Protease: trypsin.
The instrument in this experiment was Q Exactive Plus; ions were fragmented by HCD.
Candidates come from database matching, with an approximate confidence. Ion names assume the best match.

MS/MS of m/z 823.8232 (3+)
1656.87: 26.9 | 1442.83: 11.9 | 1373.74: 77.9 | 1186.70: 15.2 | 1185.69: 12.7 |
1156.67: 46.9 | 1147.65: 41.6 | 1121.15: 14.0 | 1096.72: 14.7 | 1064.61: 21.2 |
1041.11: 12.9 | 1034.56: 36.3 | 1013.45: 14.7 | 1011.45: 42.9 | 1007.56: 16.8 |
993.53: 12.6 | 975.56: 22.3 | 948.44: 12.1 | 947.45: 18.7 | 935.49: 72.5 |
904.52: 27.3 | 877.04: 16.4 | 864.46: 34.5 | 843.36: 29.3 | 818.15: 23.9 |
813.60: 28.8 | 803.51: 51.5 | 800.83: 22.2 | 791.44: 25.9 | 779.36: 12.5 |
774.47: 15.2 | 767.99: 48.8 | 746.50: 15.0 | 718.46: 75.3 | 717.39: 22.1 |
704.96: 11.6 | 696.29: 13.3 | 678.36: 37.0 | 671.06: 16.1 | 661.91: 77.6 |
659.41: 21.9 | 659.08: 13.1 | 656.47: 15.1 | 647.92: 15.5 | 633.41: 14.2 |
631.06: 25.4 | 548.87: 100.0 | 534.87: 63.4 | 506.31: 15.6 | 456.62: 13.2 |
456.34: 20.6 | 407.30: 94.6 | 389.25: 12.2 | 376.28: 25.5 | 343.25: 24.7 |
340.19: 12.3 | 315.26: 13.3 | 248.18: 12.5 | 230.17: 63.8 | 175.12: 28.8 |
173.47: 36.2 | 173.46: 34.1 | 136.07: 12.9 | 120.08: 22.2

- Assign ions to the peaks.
  y1 at 175.12, y3 at 389.25, y6 at 717.39, y7 at 864.46, y8 at 935.49, y9 at 1034.56, y10 at 1147.65, y12 at 1373.74, y14 at 1656.87, y15++ at 1007.56, b1 at 343.25, b2 at 456.34, b3 at 813.60, b3++ at 407.30, b5 at 1096.72, b5++ at 548.87, b7++ at 661.91, b8++ at 718.46, b9++ at 767.99, b10++ at 803.51, b11++ at 877.04, b14++ at 1041.11, a1 at 315.26, p-NH3+++ at 818.15, internal-PEL at 340.19, F immonium at 120.08, intact tag at 230.17

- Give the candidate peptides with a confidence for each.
  (tmt)-LLK(tmt)PWPELVAFAQELTR
Assignment confidence: firm, 99%

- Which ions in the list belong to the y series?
  y1, y3, y6, y7, y8, y9, y10, y12, y14 and y15.